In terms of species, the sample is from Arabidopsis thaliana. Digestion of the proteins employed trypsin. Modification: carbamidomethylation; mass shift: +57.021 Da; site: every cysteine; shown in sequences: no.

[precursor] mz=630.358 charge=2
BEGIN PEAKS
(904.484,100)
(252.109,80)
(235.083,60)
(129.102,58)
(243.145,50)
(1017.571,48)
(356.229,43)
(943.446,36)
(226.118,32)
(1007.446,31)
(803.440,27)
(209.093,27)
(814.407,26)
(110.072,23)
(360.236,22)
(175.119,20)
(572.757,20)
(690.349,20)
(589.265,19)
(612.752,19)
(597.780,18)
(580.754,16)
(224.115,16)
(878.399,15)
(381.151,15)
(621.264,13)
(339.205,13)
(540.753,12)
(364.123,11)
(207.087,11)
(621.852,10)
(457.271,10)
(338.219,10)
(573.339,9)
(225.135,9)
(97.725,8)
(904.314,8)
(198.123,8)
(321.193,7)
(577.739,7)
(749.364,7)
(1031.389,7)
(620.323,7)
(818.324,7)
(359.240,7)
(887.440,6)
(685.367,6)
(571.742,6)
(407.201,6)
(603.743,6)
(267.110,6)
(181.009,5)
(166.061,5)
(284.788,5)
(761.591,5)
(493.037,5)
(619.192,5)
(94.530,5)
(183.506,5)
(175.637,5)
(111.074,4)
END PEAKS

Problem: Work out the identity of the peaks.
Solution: 175.12 is y1 +R; 360.24 is y3 +KG; 690.35 is y6 +TND; 803.44 is y7 +I; 904.48 is y8 +T; 1017.57 is y9 +I; 573.34 is y10^2 +K; 243.15 is b2 +NK; 356.23 is b3 +I; 457.27 is b4 +T; 225.14 is b2-18; 226.12 is b2-17; 338.22 is b3-18; 339.21 is b3-17; 621.85 is prec-17^2

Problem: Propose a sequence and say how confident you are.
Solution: NKITITNDKGR
Chance of being right: 99%

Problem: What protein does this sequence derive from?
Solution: Heat shock 70 kDa protein 3 (HSP70-3, O65719), residues 505 to 515 (shared; other genes: 8).

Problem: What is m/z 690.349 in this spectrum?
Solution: That peak, m/z 690.349, is y6: the last 6 residues (TNDKGR), charge 1+.

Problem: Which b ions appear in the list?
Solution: b2, b3 and b4.